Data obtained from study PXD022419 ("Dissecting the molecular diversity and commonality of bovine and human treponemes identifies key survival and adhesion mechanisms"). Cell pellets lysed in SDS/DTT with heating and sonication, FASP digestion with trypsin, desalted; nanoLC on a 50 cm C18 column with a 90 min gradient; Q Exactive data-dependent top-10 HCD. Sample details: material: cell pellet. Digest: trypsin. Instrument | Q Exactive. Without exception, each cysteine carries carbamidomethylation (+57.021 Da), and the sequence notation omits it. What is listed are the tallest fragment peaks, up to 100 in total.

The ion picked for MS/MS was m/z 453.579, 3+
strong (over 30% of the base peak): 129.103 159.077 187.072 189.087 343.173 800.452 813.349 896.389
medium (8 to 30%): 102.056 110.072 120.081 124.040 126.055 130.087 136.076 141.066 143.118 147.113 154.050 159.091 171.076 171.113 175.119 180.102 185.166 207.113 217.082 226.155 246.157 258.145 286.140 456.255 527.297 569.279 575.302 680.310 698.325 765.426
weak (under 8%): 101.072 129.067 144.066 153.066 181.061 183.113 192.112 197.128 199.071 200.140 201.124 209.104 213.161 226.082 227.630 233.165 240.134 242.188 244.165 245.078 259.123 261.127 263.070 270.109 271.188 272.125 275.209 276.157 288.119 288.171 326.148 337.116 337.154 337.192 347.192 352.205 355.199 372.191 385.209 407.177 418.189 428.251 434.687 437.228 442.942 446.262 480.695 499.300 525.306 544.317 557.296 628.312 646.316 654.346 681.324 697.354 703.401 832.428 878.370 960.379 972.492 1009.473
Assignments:
147.113 y1
575.302 y4
832.428 y6
343.173 b3
456.255 b4
527.297 b5
129.103 y1-H2O
130.087 y1-NH3
557.296 y9-H2O++
326.148 b3-NH3
499.300 a5
101.072 imm. Q
102.056 imm. E
159.091 imm. W
Assignment: RADIAKENQWK, good, 90%
Chemical formula: C59H95N19O18
Monoisotopic mass: 1357.7102 Da
Cleavages seen: 5 of 10
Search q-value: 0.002
Observed mass: 1357.715 Da
Residues whose order the peaks leave open: R1-D3, K6-E7, N8-W10
Further peaks fit a co-eluting peptide: SEAVGDPKEVAEK/3 at m/z 453.57, with b2 217.082, y2 276.157, b3 288.119, y3 347.192, y4 446.262, y6 703.401, y7 800.452